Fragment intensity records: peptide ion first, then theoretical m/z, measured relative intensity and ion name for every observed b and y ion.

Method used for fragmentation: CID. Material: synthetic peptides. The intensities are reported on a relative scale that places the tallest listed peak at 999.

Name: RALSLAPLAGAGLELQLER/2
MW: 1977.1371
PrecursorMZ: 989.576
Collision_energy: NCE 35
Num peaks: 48
304.16 15 y2
341.23 34 b3
417.25 51 y3
428.26 99 b4
447.28 21 b9++
475.79 42 b10++
511.31 51 b11++
541.35 243 b5
543.30 7 y10++
545.30 53 y4
596.36 132 b13++
612.38 558 b6
635.36 14 y12++
658.39 999 y5
683.89 22 y13++
709.44 104 b7
717.43 20 b15++
719.41 9 y14++
775.95 7 y15++
781.46 21 b16++
787.43 115 y6
819.46 4 y16++
822.52 240 b8
838.00 30 b17++
893.56 354 b9
900.51 62 y7
902.52 25 b18++
911.53 42 y18++
950.58 178 b10
957.54 229 y8
1021.62 219 b11
1028.57 116 y9
1078.64 186 b12
1085.59 287 y10
1156.63 209 y11
1191.72 201 b13
1269.72 55 y12
1320.76 867 b14
1366.77 989 y13
1433.85 173 b15
1437.81 351 y14
1550.89 109 y15
1561.91 151 b16
1637.92 90 y16
1674.99 73 b17
1751.01 89 y17
1804.03 548 b18
1822.04 215 y18

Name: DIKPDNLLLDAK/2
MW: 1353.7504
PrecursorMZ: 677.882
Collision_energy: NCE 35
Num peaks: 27
218.15 44 y2
229.12 3 b2
333.18 18 y3
342.17 1 b6++
357.21 10 b3
446.26 19 y4
451.25 1 y8++
454.27 4 b4
455.26 5 b8++
499.78 12 y9++
511.80 1 b9++
559.34 9 y5
563.83 483 y10++
569.29 33 b5
569.31 33 b10++
604.83 2 b11++
620.37 475 y11++
672.43 3 y6
786.47 52 y7
796.42 8 b7
901.50 16 y8
909.50 46 b8
998.55 999 y9
1022.59 36 b9
1126.65 27 y10
1137.61 131 b10
1208.65 22 b11

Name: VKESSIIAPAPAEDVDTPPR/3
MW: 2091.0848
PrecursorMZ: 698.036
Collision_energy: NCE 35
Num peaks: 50
228.17 7 b2
235.64 6 y4++
266.14 3 b5++
272.17 17 y2
293.15 5 y5++
357.21 16 b3
369.22 306 y3
400.20 21 y7++
414.74 19 b8++
444.25 14 b4
463.27 37 b9++
470.27 221 y4
498.79 155 b10++
500.24 3 y9++
531.28 31 b5
547.32 32 b11++
548.77 999 y10++
582.83 87 b12++
584.29 40 y11++
585.30 356 y5
632.81 709 y12++
644.36 110 b6
647.36 106 b13++
668.33 926 y13++
684.37 134 y6
704.87 43 b14++
724.87 103 y14++
754.40 263 b15++
757.45 510 b7
781.41 28 y15++
799.39 146 y7
811.92 264 b16++
824.93 4 y16++
828.48 715 b8
862.44 390 b17++
868.45 27 y17++
910.97 23 b18++
925.54 27 b9
928.44 108 y8
932.97 32 y18++
996.57 505 b10
999.47 35 y9
1093.63 8 b11
1096.53 297 y10
1164.66 26 b12
1167.56 27 y11
1264.62 99 y12
1293.70 4 b13
1408.73 7 b14
1448.74 3 y14

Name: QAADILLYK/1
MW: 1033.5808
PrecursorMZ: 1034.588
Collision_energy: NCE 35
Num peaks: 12
310.18 65 y2
386.17 26 b4
423.26 226 y3
499.25 53 b5
536.34 443 y4
612.34 234 b6
649.43 999 y5
725.42 341 b7
764.46 90 y6
835.49 138 y7
888.48 485 b8
906.53 60 y8

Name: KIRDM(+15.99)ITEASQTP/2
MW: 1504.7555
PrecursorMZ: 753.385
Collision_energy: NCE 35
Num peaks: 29
217.12 6 y2
242.19 1 b2
345.18 5 y3
387.22 1 b6++
398.29 11 b3
432.21 3 y4
502.27 5 b8++
503.25 9 y5
513.31 65 b4
537.78 26 b9++
581.30 26 b10++
632.80 28 y11++
645.33 184 b11++
660.35 49 b5
689.34 207 y12++
695.85 999 b12++
733.34 21 y7
773.43 33 b6
846.42 3 y8
874.48 27 b7
993.46 20 y9
1003.52 60 b8
1074.56 54 b9
1108.48 4 y10
1161.59 32 b10
1264.58 6 y11
1289.65 41 b11
1377.67 9 y12
1390.70 10 b12

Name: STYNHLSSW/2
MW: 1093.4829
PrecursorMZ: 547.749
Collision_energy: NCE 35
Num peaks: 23
189.09 119 b2
205.10 754 y1
292.13 367 y2
302.13 19 b5++
315.16 6 y5++
352.15 6 b3
358.67 4 b6++
372.18 19 y6++
379.16 56 y3
402.19 12 b7++
445.70 650 b8++
453.71 181 y7++
466.19 31 b4
492.25 40 y4
504.23 48 y8++
603.25 43 b5
629.30 33 y5
716.34 177 b6
743.35 74 y6
803.37 499 b7
890.40 999 b8
906.41 239 y7
1007.46 2 y8